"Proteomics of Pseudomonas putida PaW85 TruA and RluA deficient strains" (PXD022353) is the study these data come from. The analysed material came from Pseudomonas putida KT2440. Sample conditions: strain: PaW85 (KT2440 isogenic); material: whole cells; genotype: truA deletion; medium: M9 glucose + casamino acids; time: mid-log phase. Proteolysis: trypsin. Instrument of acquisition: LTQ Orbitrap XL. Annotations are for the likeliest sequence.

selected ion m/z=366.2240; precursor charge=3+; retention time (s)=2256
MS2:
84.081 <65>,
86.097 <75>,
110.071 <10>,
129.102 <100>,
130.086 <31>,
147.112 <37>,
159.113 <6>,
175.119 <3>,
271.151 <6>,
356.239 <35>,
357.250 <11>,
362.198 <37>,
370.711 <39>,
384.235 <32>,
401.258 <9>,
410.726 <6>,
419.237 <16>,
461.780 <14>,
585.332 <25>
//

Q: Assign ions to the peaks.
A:
mz,ion
84.08,immonium K-NH3
86.10,immonium L/I
129.10,y1-H2O
130.09,y1-NH3
147.11,y1
271.15,b3
356.24,a4
357.25,y3
362.20,b8-NH3++
370.71,b8++
384.24,b4
410.73,b9-NH3++
419.24,b9++
585.33,y6

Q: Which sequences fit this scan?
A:
- RGGLKGGNPLK [99%]

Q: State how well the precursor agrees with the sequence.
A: From the calculated m/z, 366.2244, an error of -1.0 ppm follows.

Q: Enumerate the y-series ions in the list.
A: y1, y3 and y6.

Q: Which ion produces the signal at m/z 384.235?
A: For m/z 384.235, the assignment is b4: the first 4 residues (RGGL), charge 1+.

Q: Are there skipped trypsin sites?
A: Yes, 2; the enzyme did not cut after R1 and K5.